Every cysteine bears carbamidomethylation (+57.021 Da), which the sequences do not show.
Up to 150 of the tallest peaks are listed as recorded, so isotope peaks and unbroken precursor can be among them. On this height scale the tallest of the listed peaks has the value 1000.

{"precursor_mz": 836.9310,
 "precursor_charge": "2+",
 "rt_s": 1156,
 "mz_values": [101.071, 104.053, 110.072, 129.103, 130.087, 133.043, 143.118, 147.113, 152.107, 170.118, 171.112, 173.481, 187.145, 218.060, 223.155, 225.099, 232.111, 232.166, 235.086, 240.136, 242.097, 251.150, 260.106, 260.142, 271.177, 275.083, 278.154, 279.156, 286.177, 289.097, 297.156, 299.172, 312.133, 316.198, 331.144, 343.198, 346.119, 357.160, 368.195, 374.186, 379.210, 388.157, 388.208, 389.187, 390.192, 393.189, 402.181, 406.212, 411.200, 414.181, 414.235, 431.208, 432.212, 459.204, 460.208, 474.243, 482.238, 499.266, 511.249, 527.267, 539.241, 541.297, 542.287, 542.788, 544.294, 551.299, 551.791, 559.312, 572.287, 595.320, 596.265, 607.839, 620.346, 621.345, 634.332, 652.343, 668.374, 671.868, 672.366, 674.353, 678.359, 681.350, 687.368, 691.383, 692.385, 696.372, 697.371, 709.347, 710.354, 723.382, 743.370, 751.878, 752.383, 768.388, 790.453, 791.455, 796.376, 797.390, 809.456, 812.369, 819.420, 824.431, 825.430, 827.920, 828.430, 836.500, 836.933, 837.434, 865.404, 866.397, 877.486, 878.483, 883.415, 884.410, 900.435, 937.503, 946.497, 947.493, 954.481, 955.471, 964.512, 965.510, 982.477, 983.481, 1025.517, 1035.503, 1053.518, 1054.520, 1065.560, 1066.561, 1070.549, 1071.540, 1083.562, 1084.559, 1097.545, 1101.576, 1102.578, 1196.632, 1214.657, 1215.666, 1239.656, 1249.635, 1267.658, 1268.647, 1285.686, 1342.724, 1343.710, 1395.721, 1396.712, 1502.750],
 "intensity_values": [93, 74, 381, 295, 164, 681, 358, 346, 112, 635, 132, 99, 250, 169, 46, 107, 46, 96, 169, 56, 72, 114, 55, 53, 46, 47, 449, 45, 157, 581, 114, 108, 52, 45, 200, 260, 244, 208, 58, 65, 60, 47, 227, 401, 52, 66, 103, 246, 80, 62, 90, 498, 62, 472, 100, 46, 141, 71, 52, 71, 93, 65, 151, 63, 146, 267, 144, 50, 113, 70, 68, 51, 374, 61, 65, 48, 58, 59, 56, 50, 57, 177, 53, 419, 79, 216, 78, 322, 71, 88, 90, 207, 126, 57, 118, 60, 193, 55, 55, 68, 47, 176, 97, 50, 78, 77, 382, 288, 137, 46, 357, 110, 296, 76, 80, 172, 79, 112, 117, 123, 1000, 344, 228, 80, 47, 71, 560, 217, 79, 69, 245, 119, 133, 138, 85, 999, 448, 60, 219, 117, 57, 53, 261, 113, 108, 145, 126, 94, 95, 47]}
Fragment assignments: 101.071 Q immonium, 104.053 M immonium, 110.072 H immonium, 129.103 y1-H2O, 130.087 y1-NH3, 133.043 C(cam) immonium, 143.118 a2, 147.113 y1, 171.112 b2, 218.060 int(CG), 223.155 int(IH-CO), 225.099 int(HS), 232.111 int(QM-CO), 251.150 int(IH), 260.106 int(QM), 260.142 y2-H2O, 278.154 y2, 279.156 y2 isotope, 286.177 int(AK(hib)), 289.097 int(CGA), 312.133 int(HSS), 331.144 b3, 343.198 int(K(hib)Q), 379.210 int(GAIH), 389.187 y3-NH3, 390.192 y3-NH3 isotope, 402.181 int(LCGA), 406.212 y3, 411.200 int(HSSV), 414.235 int(AK(hib)Q), 431.208 a5, 432.212 a5 isotope, 459.204 b5, 460.208 b5 isotope, 474.243 y8-NH3++, 527.267 b11++, 542.287 y9-H2O++, 542.788 y9-H2O++ isotope, 544.294 a6, 551.299 y9++, 572.287 b6, 607.839 y10++, 620.346 y4, 621.345 y4 isotope, 634.332 b12++, 671.868 y12++, 672.366 y12++ isotope, 674.353 y5-NH3, 681.350 a7, 691.383 y5, 692.385 y5 isotope, 709.347 b7, 710.354 b7 isotope, 743.370 y13-NH3++, 751.878 y13++, 752.383 y13++ isotope, 768.388 a8, 790.453 y6, 791.455 y6 isotope, 796.376 b8, 827.920 p-H2O++, 828.430 p-NH3++, 836.933 p++, 837.434 p++ isotope, 865.404 b9-H2O, 877.486 y7, 878.483 y7 isotope, 883.415 b9, 946.497 y8-H2O, 947.493 y8-NH3, 954.481 a10, 964.512 y8, 965.510 y8 isotope, 982.477 b10, 983.481 b10 isotope, 1025.517 a11, 1035.503 b11-H2O, 1053.518 b11, 1054.520 b11 isotope, 1083.562 y9-H2O, 1084.559 y9-NH3, 1101.576 y9, 1102.578 y9 isotope, 1196.632 y10-H2O, 1214.657 y10, 1215.666 y10 isotope, 1239.656 a12, 1249.635 b12-H2O, 1267.658 b12, 1285.686 y11, 1342.724 y12, 1395.721 b13, 1396.712 b13 isotope, 1502.750 y13
Match: GLCGAIHSSVAK(hib)QMK (good)
Elemental formula: C70H121N21O22S2
Calculated mass: 1671.8436 Da
Precursor mass error: +2.3 ppm
Share of listed intensity explained: 75%
Protein match: ATP synthase F(1) complex subunit gamma, mitochondrial (Atp5f1c, Q91VR2)
Protein positions: 101-115
Organism: Mus musculus
Precursor neutral mass: 1671.847 Da
Order not fixed by the main ion series: G1-L2

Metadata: This sample is of Mus musculus origin. Proteins were digested with trypsin. Tandem mass spectra were obtained on Q Exactive Plus by means of HCD fragmentation.